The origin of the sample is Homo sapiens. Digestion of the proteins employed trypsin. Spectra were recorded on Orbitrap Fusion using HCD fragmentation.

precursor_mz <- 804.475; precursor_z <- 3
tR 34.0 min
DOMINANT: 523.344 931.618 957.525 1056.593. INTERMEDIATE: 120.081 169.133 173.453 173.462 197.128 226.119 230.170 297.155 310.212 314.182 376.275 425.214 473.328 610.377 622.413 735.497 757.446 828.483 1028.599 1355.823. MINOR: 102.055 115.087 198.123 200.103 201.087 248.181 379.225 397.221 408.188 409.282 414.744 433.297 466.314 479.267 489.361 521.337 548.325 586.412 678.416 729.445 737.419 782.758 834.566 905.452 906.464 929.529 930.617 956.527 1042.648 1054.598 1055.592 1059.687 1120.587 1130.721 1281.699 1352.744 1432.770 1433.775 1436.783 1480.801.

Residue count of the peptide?
It contains 18 residues.

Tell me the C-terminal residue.
K = lysine.

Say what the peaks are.
376.275 -> y(1)+, 523.344 -> y(2)+, 622.413 -> y(3)+, 735.497 -> y(4)+, 834.566 -> y(5)+, 931.618 -> y(6)+, 466.314 -> y(6)++, 1130.721 -> y(8)+, 1355.823 -> y(10)+, 678.416 -> y(10)++, 610.377 -> b(4)+, 757.446 -> b(5)+, 828.483 -> b(6)+, 957.525 -> b(7)+, 1056.593 -> b(8)+, 1281.699 -> b(10)+, 1352.744 -> b(11)+, 1480.801 -> b(12)+, 1042.648 -> y(7)-NH3+, 729.445 -> a(5)+, 929.529 -> a(7)+, 1028.599 -> a(8)+, 169.133 -> int. VP-CO, 197.128 -> int. VP, 198.123 -> int. PQ-CO, 200.103 -> int. QA, 201.087 -> int. AE, 226.119 -> int. PQ, 297.155 -> int. PQA, 310.212 -> int. PVL, 409.282 -> int. PVLV, 425.214 -> int. PQAQ, 102.055 -> immonium E, 120.081 -> immonium F, 230.170 -> tag ion

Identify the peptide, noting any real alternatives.
[TMT6plex]-PPSVFAEVPQAQPVLVFK[TMT6plex] - 99%

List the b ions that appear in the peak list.
b4, b5, b6, b7, b8, b10, b11 and b12.

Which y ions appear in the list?
y1, y2, y3, y4, y5, y6, y8 and y10.